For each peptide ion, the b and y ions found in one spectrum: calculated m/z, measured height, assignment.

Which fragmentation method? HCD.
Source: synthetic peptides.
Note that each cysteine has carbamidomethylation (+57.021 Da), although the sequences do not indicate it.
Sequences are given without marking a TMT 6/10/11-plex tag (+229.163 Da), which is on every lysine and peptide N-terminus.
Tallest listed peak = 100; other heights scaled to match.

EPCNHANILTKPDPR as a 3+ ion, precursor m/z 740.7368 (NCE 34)
<pre>
175.1190 <9> y1
272.1717 <100> y2
359.2128 <9> b1
434.2027 <3> b5(2+)
469.7212 <2> b6(2+)
526.7427 <4> b7(2+)
583.2847 <1> b8(2+)
730.3391 <3> b4
867.3981 <1> b5
868.9796 <4> b11(2+)
931.4988 <1> y14(2+)
975.0194 <33> b13(2+)
</pre>

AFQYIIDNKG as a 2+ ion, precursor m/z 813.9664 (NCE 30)
<pre>
301.2073 <59> b1
433.2972 <12> y2
448.2757 <32> b2
547.3401 <100> y3
576.3343 <45> b3
662.3671 <27> y4
739.3976 <37> b4
775.4511 <39> y5
776.4504 <28> b9(2+)
852.4817 <24> b5
888.5352 <26> y6
965.5658 <16> b6
1051.5985 <20> y7
1080.5928 <40> b7
1179.6571 <10> y8
1326.7255 <9> y9
</pre>

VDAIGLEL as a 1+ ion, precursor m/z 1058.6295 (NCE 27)
<pre>
329.2386 <26> b1
444.2656 <71> b2
515.3027 <58> b3
544.3341 <1> y5
628.3867 <100> b4
685.4082 <43> b5
730.3981 <1> y7
798.4922 <66> b6
927.5349 <68> b7
</pre>

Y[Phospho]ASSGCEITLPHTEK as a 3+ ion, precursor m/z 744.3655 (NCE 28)
<pre>
372.2161 <14> y4(2+)
376.2757 <7> y1
420.7425 <100> y5(2+)
473.1999 <2> b1
477.2845 <12> y6(2+)
505.3183 <9> y2
527.8083 <8> y7(2+)
544.2370 <2> b2
584.3504 <5> y8(2+)
606.3660 <21> y3
631.2690 <16> b3
718.3010 <2> b4
743.4249 <10> y4
775.3225 <6> b5
813.3652 <4> b12(2+)
840.4777 <66> y5
863.8891 <2> b13(2+)
928.4104 <1> b14(2+)
935.3531 <5> b6
953.5618 <4> y6
1054.6094 <4> y7
1064.3958 <11> b7
1177.4799 <4> b8
1278.5275 <1> b9
1391.6116 <3> b10
</pre>

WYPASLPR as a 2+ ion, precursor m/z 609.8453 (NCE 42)
<pre>
175.1190 <41> y1
272.1717 <56> y2
320.6925 <4> y6(2+)
385.2558 <12> y3
416.2495 <100> b1
472.2878 <10> y4
543.3250 <6> y5
579.3129 <95> b2
640.3777 <62> y6
676.3656 <4> b3
747.4027 <27> b4
803.4410 <32> y7
834.4348 <38> b5
947.5188 <4> b6
</pre>

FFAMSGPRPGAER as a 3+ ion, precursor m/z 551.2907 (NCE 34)
<pre>
175.1190 <100> y1
265.1401 <11> y5(2+)
304.1616 <1> y2
377.2386 <21> b1
391.7170 <7> y7(2+)
420.2278 <7> y8(2+)
432.2201 <21> y4
463.7438 <5> y9(2+)
524.3070 <26> b2
529.2729 <84> y5
562.2996 <27> b8(2+)
564.7826 <12> y11(2+)
595.3442 <75> b3
638.3168 <32> y12(2+)
639.3367 <11> b10(2+)
674.8553 <22> b11(2+)
726.3846 <42> b4
739.3766 <96> b12(2+)
813.4167 <14> b5
870.4381 <14> b6
</pre>

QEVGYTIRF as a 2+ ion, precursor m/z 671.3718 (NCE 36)
<pre>
166.0863 <8> y1
322.1874 <14> y2
358.2288 <52> b1
435.2714 <10> y3
487.2714 <86> b2
536.3191 <8> y4
586.3398 <51> b3
588.8323 <31> b8(2+)
643.3613 <100> b4
699.3824 <5> y5
756.4039 <25> y6
806.4246 <78> b5
855.4723 <45> y7
907.4723 <74> b6
984.5149 <38> y8
1020.5563 <24> b7
</pre>

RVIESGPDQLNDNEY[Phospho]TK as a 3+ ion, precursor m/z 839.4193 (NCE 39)
<pre>
193.6393 <3> b1(2+)
243.1735 <1> b2(2+)
299.7155 <2> b3(2+)
364.2368 <8> b4(2+)
376.2757 <26> y1
386.2713 <8> b1
407.7528 <4> b5(2+)
436.2636 <8> b6(2+)
477.3234 <26> y2
484.7899 <6> b7(2+)
542.3034 <100> b8(2+)
598.4238 <4> b3
606.3327 <29> b9(2+)
662.8748 <4> b10(2+)
719.8962 <3> b11(2+)
720.3531 <11> y3
727.4664 <7> b4
777.4097 <6> b12(2+)
814.4984 <2> b5
834.4312 <2> b13(2+)
849.3957 <3> y4
871.5199 <6> b6
963.4386 <5> y5
1078.4656 <2> y6
1083.5996 <14> b8
1192.5084 <2> y7
1211.6582 <3> b9
</pre>

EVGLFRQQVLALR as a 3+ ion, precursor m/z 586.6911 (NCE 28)
<pre>
175.1190 <78> y1
359.2128 <11> b1
466.2818 <22> b6(2+)
472.3242 <22> y4
515.3027 <22> b3
571.3926 <22> y5
594.3403 <22> b8(2+)
628.3867 <44> b4
643.8746 <33> b9(2+)
650.8961 <11> y11(2+)
699.4512 <22> y6
700.4302 <89> y12(2+)
735.9351 <100> b11(2+)
775.4551 <22> b5
792.4772 <56> b12(2+)
827.5098 <33> y7
</pre>

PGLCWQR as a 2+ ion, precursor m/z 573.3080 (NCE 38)
<pre>
175.1190 <100> y1
303.1775 <10> y2
327.2230 <2> b1
384.2444 <23> b2
489.2568 <9> y3
497.3285 <45> b3
649.2875 <8> y4
657.3591 <57> b4
762.3716 <4> y5
819.3930 <11> y6
843.4385 <12> b5
</pre>

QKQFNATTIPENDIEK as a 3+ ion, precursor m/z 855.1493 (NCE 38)
<pre>
358.2288 <11> b1
376.2757 <71> y1
422.2763 <18> b3(2+)
495.8105 <17> b4(2+)
505.3183 <65> y2
537.2875 <11> y7(2+)
552.8319 <90> b5(2+)
588.3505 <74> b6(2+)
618.4024 <58> y3
638.8743 <100> b7(2+)
689.3982 <65> b8(2+)
715.4867 <7> b2
733.4293 <20> y4
745.9402 <5> b9(2+)
843.5453 <8> b3
847.4723 <28> y5
976.5148 <14> y6
990.6136 <6> b4
1073.5676 <79> y7
1103.6096 <2> y15(2+)
1104.6566 <9> b5
1175.6937 <5> b6
1186.6517 <4> y8
1276.7413 <5> b7
1287.6993 <2> y9
1377.7891 <6> b8
</pre>

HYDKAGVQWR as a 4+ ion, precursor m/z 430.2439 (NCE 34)
<pre>
175.1190 <17> y1
184.1182 <11> b1(2+)
245.1321 <2> y3(2+)
265.6499 <5> b2(2+)
294.6663 <1> y4(2+)
323.1633 <100> b3(2+)
334.8640 <53> b4(3+)
358.5430 <22> b5(3+)
361.1983 <22> y2
367.2291 <62> b1
377.5501 <30> b6(3+)
410.5729 <2> b7(3+)
489.2568 <47> y3
501.7923 <23> b4(2+)
530.2924 <4> b2
537.3245 <40> y7(2+)
565.8216 <50> b6(2+)
588.3253 <12> y4
594.8380 <22> y8(2+)
615.3558 <7> b7(2+)
645.3467 <35> y5
676.3696 <7> y9(2+)
679.3851 <2> b8(2+)
716.3839 <12> y6
</pre>

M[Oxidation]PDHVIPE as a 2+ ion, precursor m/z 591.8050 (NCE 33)
<pre>
245.1132 <100> y2
358.1973 <7> y3
363.6758 <74> b4(2+)
377.2056 <4> b1
413.2100 <63> b5(2+)
469.7520 <15> b6(2+)
589.2853 <6> b3
726.3442 <17> b4
825.4127 <16> b5
938.4967 <21> b6
</pre>

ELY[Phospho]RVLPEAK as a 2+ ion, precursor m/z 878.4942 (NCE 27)
<pre>
359.2128 <15> b1
376.2757 <35> y1
447.3128 <51> y2
472.2969 <5> b2
576.3555 <6> y3
655.3414 <3> b8(2+)
673.4082 <100> y4
690.8599 <3> b9(2+)
699.3914 <22> y9(2+)
715.3265 <2> b3
786.4922 <12> y5
871.4276 <11> b4
885.5607 <8> y6
970.4960 <8> b5
1083.5801 <60> b6
1284.6914 <2> y8
1309.6754 <18> b8
1380.7125 <8> b9
1397.7755 <4> y9
</pre>